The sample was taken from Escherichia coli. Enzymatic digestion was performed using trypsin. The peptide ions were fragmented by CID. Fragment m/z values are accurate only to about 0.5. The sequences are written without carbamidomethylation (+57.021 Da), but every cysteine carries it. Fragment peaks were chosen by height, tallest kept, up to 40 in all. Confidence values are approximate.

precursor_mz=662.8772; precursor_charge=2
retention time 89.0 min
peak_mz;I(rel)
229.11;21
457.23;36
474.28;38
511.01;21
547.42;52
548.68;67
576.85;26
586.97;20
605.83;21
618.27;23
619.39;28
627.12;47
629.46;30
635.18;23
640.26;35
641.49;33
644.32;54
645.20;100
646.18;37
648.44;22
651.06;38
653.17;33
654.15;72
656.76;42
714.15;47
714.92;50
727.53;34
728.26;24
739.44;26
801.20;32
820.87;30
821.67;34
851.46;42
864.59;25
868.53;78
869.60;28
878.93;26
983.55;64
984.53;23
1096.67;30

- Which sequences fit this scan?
  DIIDPIAIAEVR, probability 0.99

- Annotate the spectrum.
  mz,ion
229.11,b2
457.23,b4
474.28,y4
605.83,y11^2
654.15,prec-H2O^2
851.46,b8
868.53,y8
869.60,y8 isotope
983.55,y9
984.53,y9 isotope
1096.67,y10

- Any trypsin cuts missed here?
  There are none.

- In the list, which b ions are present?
  b2, b4 and b8.

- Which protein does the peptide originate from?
  Aminopeptidase N (pepN, P04825), residues 630 to 641.